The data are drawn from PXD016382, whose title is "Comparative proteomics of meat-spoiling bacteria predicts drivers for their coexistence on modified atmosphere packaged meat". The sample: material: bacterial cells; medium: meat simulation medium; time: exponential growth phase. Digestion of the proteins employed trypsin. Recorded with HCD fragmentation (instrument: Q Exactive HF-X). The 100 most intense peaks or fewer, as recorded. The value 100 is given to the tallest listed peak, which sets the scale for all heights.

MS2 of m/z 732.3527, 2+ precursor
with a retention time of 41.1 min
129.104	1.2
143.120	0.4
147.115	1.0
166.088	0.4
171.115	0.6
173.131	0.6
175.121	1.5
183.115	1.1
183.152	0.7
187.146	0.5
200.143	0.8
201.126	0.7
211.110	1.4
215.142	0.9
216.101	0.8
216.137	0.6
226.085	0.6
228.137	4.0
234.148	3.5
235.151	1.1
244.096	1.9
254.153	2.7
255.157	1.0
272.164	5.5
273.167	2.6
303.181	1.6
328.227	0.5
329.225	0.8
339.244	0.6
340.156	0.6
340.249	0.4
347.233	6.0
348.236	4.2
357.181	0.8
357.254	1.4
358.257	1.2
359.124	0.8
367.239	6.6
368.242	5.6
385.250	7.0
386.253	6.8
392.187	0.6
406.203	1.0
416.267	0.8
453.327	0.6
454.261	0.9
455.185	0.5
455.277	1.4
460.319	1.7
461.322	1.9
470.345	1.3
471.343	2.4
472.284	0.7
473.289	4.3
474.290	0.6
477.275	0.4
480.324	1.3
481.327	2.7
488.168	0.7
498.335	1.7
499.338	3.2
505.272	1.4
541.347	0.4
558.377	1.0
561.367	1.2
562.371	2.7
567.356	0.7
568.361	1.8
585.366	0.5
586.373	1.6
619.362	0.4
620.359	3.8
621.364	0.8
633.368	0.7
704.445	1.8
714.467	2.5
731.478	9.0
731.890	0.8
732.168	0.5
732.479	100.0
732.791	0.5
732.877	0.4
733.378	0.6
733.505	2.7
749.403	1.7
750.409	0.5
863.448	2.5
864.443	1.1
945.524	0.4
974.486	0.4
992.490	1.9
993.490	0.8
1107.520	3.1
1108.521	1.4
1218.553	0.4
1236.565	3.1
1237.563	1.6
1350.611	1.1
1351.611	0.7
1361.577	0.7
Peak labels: 175.121 (y1 +R) | 303.181 (y2 +Q) | 416.267 (y3 +L) | 473.289 (y4 +G) | 620.359 (y5 +F) | 749.403 (y6 +E) | 863.448 (y7 +N) | 992.490 (y8 +E) | 1107.520 (y9 +D) | 1236.565 (y10 +E) | 1350.611 (y11 +N) | 228.137 (b2 +IN) | 357.181 (b3 +E) | 455.277 (y4-H2O) | 974.486 (y8-H2O) | 1218.553 (y10-H2O) | 211.110 (b2-NH3) | 340.156 (b3-NH3) | 455.185 (b4-NH3) | 200.143 (a2) | 359.124 (internal NED) | 488.168 (internal NEDE) | 474.290 (y4 M+1) | 621.364 (y5 M+1) | 750.409 (y6 M+1) | 864.443 (y7 M+1) | 993.490 (y8 M+1) | 1108.521 (y9 M+1) | 1237.563 (y10 M+1) | 1351.611 (y11 M+1)
Likeliest peptide: INEDENEFGLQR
Confidence: 0.99
Modified residues: none
Molecular formula: C61H94N18O24
Precursor mass error: +15.0 ppm
Backbone bonds with an ion: 11 of 11
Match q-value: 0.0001
Taxon: Leuconostoc gasicomitatum
Observed mass: 1462.691 Da